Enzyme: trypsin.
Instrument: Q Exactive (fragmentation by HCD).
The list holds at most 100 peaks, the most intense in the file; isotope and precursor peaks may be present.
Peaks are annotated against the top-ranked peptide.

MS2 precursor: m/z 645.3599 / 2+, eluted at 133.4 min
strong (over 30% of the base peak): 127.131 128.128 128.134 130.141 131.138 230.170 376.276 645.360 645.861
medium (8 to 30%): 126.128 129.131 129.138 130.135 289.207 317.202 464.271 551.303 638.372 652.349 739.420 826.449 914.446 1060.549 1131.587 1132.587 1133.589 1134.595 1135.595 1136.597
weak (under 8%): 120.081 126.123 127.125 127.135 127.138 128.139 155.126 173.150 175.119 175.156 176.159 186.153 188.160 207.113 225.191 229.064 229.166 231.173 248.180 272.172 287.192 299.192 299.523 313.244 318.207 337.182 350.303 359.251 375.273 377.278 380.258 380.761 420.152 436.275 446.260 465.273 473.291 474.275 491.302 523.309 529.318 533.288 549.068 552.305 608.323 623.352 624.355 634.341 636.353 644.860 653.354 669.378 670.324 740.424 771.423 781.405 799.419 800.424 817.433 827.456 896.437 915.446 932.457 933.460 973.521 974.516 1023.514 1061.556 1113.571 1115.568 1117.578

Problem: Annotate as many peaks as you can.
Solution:
* 376.276 = y1 +K[+229.1629]
* 491.302 = y2 +D
* 638.372 = y3 +F
* 739.420 = y4 +T
* 826.449 = y5 +S
* 973.521 = y6 +F
* 317.202 = b1 +[+229.1629]-S
* 464.271 = b2 +F
* 551.303 = b3 +S
* 652.349 = b4 +T
* 799.419 = b5 +F
* 914.446 = b6 +D
* 359.251 = y1-17
* 473.291 = y2-18
* 474.275 = y2-17
* 446.260 = b2-18
* 533.288 = b3-18
* 634.341 = b4-18
* 781.405 = b5-18
* 896.437 = b6-18
* 289.207 = a1
* 436.275 = a2
* 523.309 = a3
* 624.355 = a4
* 771.423 = a5
* 636.353 = precursor-18^2
* 645.360 = precursor^2
* 120.081 = F immonium
* 230.170 = intact tag
* 126.123 = tag reporter
* 126.128 = tag reporter
* 127.125 = tag reporter
* 127.131 = tag reporter
* 127.135 = tag reporter
* 127.138 = tag reporter
* 128.128 = tag reporter
* 128.134 = tag reporter
* 128.139 = tag reporter
* 129.131 = tag reporter
* 129.138 = tag reporter
* 130.135 = tag reporter
* 130.141 = tag reporter
* 131.138 = tag reporter
* 231.173 = intact tag iso1
* 318.207 = b1 iso1
* 377.278 = y1 iso1
* 465.273 = b2 iso1
* 552.305 = b3 iso1
* 645.861 = precursor^2 iso1
* 653.354 = b4 iso1
* 740.424 = y4 iso1
* 800.424 = b5 iso1
* 827.456 = y5 iso1
* 915.446 = b6 iso1
* 974.516 = y6 iso1

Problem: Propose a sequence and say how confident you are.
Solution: [+229.1629]-SFSTFDK[+229.1629]
Confidence: near certain, 99%